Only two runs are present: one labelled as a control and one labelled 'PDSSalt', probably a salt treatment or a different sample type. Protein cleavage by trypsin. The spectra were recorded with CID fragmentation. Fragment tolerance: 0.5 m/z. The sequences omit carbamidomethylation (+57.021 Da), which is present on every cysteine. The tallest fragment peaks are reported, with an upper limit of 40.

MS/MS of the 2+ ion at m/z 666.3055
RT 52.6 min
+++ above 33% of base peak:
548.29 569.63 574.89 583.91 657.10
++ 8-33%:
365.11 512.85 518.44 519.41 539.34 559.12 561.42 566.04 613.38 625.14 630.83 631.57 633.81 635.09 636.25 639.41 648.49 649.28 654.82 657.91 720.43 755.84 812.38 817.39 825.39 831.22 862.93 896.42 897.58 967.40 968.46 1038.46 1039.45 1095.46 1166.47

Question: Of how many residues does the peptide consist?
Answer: A total of 14 residues.

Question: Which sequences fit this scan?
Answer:
1. EHLGEMGAAAAGAF (0.99)

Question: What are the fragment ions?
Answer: {"365.11": "y4", "825.39": "b8", "896.42": "b9", "967.40": "b10", "1038.46": "b11", "1095.46": "b12", "1166.47": "b13", "583.91": "b13(2+)", "548.29": "b5-H2O or b12(2+)", "657.10": "precursor-H2O(2+)", "897.58": "b9 13C", "968.46": "b10 13C", "1039.45": "b11 13C"}

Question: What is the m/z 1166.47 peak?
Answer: The identity of the m/z 1166.47 peak is b13: the first 13 residues (EHLGEMGAAAAGA), charge 1+.

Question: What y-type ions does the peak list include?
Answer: y4.

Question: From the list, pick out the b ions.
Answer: b8, b9, b10, b11, b12 and b13.

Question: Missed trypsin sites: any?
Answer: No, none.